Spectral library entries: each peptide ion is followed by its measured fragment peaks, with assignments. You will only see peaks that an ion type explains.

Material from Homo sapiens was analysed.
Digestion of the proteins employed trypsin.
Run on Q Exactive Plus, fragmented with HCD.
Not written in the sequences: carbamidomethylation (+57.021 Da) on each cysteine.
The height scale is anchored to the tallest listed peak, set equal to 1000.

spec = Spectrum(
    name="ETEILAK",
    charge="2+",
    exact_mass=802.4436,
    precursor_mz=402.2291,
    peaks=[(102.055,388,"a1+"),(129.102,657,"y1-H2O+"),(130.086,366,"y1-NH3+"),(147.113,731,"y1+"),(200.139,93,"y2-H2O+"),(201.123,1000,"y2-NH3+"),(203.103,59,"a2+"),(213.087,218,"b2-H2O+"),(218.150,583,"y2+"),(231.097,62,"b2+"),(331.234,429,"y3+"),(342.127,104,"b3-H2O+"),(444.316,178,"y4+"),(555.349,109,"y5-H2O+"),(573.360,138,"y5+")]
)
Assignment confidence: high, 99%

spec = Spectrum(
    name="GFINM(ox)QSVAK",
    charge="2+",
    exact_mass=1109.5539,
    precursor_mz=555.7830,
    peaks=[(101.071,169,"imm Q"),(120.081,1000,"imm F"),(129.102,893,"y1-H2O+"),(130.086,525,"y1-NH3+"),(147.113,575,"y1+"),(177.102,918,"a2+"),(200.140,166,"y2-H2O+"),(205.097,546,"b2+"),(218.149,422,"y2+"),(262.086,135,"NM(ox) internal"),(404.250,230,"y4+"),(679.339,207,"y6+"),(729.389,575,"y7-CH4SO+"),(793.386,519,"y7+"),(906.475,154,"y8+")]
)
Assignment confidence: high, 99%

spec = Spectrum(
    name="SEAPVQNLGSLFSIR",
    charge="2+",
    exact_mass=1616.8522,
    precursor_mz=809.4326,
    peaks=[(101.071,270,"imm Q"),(120.081,1000,"imm F"),(175.119,407,"y1+"),(189.087,151,"a2+"),(217.082,527,"b2+"),(288.118,129,"b3+"),(325.187,401,"PVQ internal"),(375.235,210,"y3+"),(439.226,171,"PVQN internal"),(522.310,170,"y4+"),(558.810,124,"y10-H2O++"),(635.382,111,"y5+"),(665.876,157,"y12++"),(722.423,165,"y6+"),(779.441,972,"y7+"),(892.529,319,"y8+"),(1006.570,668,"y9+"),(1117.604,211,"y10-NH3+"),(1134.627,589,"y10+"),(1233.679,120,"y11+"),(1330.742,278,"y12+")]
)
Assignment confidence: high, 99%

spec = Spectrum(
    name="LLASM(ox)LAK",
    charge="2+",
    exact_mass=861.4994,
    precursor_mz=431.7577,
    peaks=[(129.102,133,"y1-H2O+"),(130.086,67,"y1-NH3+"),(147.113,119,"y1+"),(157.134,37,"LA-CO internal"),(185.129,35,"LA internal"),(199.181,1000,"a2+"),(200.140,23,"y2-H2O+"),(218.150,140,"y2+"),(227.175,204,"b2+"),(235.075,41,"SM(ox) internal"),(261.128,32,"M(ox)L internal"),(288.101,46,"ASM(ox)-H2O internal"),(306.112,173,"ASM(ox) internal"),(331.234,116,"y3+"),(348.159,39,"SM(ox)L internal"),(414.273,61,"y4-CH4SO+"),(419.194,112,"LASM(ox) internal"),(478.269,44,"y4+"),(501.303,108,"y5-CH4SO+"),(565.300,146,"y5+"),(572.341,741,"y6-CH4SO+"),(618.331,38,"y6-H2O+"),(636.339,561,"y6+"),(685.425,229,"y7-CH4SO+"),(749.424,173,"y7+")]
)
Assignment confidence: high, 99%